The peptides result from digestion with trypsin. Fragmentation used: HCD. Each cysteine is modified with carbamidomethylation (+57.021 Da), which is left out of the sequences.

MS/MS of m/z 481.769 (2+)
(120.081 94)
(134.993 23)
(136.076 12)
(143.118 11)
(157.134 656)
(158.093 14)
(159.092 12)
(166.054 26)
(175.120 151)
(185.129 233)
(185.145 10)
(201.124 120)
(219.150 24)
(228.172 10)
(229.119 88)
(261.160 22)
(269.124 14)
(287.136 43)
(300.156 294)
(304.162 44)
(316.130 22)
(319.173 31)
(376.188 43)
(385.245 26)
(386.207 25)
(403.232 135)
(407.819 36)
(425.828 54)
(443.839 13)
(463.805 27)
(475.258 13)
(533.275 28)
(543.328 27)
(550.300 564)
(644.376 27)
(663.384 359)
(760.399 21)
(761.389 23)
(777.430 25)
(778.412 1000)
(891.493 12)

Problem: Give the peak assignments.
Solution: 175.12 -> y1 +R | 304.16 -> y2 +E | 403.23 -> y3 +V | 550.30 -> y4 +F | 663.38 -> y5 +I | 778.41 -> y6 +N[Deamidated] | 891.49 -> y7 +L | 185.13 -> b2 +AL | 300.16 -> b3 +N[Deamidated] | 158.09 -> y1-NH3 | 287.14 -> y2-NH3 | 386.21 -> y3-NH3 | 533.28 -> y4-NH3 | 760.40 -> y6-H2O | 761.39 -> y6-NH3 | 157.13 -> a2 | 201.12 -> internal LN[Deamidated]-CO | 229.12 -> internal LN[Deamidated] | 261.16 -> internal IF | 376.19 -> internal N[Deamidated]IF | 475.26 -> internal N[Deamidated]IFV | 120.08 -> F immonium

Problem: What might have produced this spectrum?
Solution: ALN[Deamidated]IFVER
Confidence: firm, 99%
Could also be: none

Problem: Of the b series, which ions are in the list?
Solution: b2 and b3.

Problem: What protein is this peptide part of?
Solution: 5'-AMP-activated protein kinase subunit gamma-2 (PRKAG2, Q9UGJ0), residues 448 to 455.

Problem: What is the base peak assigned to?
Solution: What appears at m/z 778.412 is y6, namely the last 6 residues (NIFVER), charge 1+.

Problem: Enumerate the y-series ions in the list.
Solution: y1, y2, y3, y4, y5, y6 and y7.